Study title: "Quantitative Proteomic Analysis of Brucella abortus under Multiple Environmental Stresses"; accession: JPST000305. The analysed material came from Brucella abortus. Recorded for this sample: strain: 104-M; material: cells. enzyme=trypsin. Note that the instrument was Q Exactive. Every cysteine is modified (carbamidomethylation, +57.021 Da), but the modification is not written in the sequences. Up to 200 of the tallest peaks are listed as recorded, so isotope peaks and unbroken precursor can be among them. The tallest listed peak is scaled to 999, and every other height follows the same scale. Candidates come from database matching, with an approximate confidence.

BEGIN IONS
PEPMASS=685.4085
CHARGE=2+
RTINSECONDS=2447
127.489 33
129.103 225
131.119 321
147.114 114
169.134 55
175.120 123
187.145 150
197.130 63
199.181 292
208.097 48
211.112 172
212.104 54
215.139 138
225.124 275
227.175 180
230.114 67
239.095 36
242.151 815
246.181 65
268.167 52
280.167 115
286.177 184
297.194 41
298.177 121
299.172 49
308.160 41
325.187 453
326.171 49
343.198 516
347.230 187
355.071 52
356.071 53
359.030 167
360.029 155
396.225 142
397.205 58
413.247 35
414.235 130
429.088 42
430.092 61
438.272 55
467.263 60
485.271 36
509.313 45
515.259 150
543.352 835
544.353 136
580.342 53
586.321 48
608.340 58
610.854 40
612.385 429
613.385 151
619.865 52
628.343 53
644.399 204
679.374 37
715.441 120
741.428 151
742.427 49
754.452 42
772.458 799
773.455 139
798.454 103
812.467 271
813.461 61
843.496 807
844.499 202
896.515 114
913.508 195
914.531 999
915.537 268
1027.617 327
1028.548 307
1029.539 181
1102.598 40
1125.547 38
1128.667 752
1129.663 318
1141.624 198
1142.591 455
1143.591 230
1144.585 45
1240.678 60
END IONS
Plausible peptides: {"IQTLAAGATPVTVK": "99%"}
Modified residues: none
Elemental formula: C61H108N16O19
Precursor mass error: +3.5 ppm
Source protein: Histidinol-phosphate aminotransferase (hisC, Q57AR7)
Residues: 121-134
Residues the ladder does not order: I1-Q2, P10-V11
Matched peaks: y1 (147.114); y2 (246.181); y3 (347.230); y5 (543.352); y6 (644.399); y7 (715.441); y8 (772.458); y9 (843.496); y10 (914.531); y11 (1027.617); y12 (1128.667); b2 (242.151); b3 (343.198); y1-H2O (129.103); y8-H2O (754.452); y9-H2O^2+ (413.247); y10-H2O (896.515); y13-H2O^2+ (619.865); b2-NH3 (225.124); b3-H2O (325.187); b3-NH3 (326.171); b4-H2O (438.272); b5-H2O (509.313); b6-H2O (580.342); PV-CO internal (169.134); TL-CO internal (187.145); PV internal (197.130); QT-H2O internal (212.104); TL internal (215.139); QT internal (230.114); TLA-H2O internal (268.167); TPV-H2O internal (280.167); TLA internal (286.177); TPV internal (298.177); QTLA internal (414.235); y5 iso1 (544.353); y8 iso1 (773.455); y9 iso1 (844.499); y10 iso1 (915.537); y12 iso1 (1129.663)